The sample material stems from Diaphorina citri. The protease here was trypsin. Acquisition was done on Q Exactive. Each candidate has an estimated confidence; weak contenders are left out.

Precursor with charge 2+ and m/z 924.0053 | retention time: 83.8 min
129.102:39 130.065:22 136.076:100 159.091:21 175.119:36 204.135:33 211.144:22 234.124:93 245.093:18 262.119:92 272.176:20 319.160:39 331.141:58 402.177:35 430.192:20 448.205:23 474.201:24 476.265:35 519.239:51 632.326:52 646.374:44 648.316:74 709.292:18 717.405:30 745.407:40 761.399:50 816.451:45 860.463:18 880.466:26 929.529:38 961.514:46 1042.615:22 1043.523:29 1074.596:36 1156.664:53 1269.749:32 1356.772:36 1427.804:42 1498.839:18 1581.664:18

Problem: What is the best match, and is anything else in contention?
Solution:
#1 NFSAASINLLALLAEN(+0.98)GK [90%]

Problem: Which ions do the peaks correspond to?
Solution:
- y2, 204.135
- y3, 319.160
- y4, 448.205
- y5, 519.239
- y6, 632.326
- y7, 745.407
- y8, 816.451
- y9, 929.529
- y10, 1042.615
- y11, 1156.664
- y12, 1269.749
- y13, 1356.772
- y14, 1427.804
- y15, 1498.839
- b2, 262.119
- y1-H2O, 129.102
- y4-H2O, 430.192
- b2-NH3, 245.093
- b3-H2O, 331.141
- b4-H2O, 402.177
- b5-NH3, 474.201
- a2, 234.124

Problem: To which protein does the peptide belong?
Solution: Oligomycin sensitivity conferral protein (LOC103507387, A0A1S4E9B2), residues 94 to 111; it is shared, with other genes numbering 1.

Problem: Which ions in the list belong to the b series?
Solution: b2.